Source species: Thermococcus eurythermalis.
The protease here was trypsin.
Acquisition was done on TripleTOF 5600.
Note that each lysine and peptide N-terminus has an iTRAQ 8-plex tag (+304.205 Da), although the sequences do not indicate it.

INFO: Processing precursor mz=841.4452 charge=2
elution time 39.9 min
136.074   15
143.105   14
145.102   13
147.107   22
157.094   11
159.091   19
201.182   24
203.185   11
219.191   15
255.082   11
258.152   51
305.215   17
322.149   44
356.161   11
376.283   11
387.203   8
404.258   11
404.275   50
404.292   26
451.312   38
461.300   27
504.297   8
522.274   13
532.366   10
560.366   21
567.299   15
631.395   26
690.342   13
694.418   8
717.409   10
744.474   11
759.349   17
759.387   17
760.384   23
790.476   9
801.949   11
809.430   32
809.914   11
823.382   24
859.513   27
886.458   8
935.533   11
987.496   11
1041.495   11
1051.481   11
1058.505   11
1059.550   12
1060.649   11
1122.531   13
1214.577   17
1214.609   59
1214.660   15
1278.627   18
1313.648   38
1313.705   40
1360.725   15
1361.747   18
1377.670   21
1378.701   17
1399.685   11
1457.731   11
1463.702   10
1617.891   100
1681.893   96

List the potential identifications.
VGVAIDSLWDM[+15.9949]R [0.99]

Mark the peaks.
y(11)-CH4SO (1214.609), y(2)-CH4SO (258.152), b(1) (404.275), y(2) (322.149), b(6) (859.513), b(2) (461.300), b(4) (631.395), y(6) (823.382), b(3) (560.366), imm W (159.091), y(11) (1278.627), b(10) (1360.725), y(9) (1122.531), a(1) (376.283), y(8) (1051.481), b(5) (744.474), a(3) (532.366), internal SLW (387.203)

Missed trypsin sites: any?
Zero.

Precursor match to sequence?
The calculated value is m/z 841.4479, and the resulting error is -3.2 ppm.

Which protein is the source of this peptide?
Methylmalonyl-CoA mutase (TEU_11255, A0A097QWJ8), residues 141 to 152.

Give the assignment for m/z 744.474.
m/z 744.474 is b(5): the first 5 residues (VGVAI), charge 1+.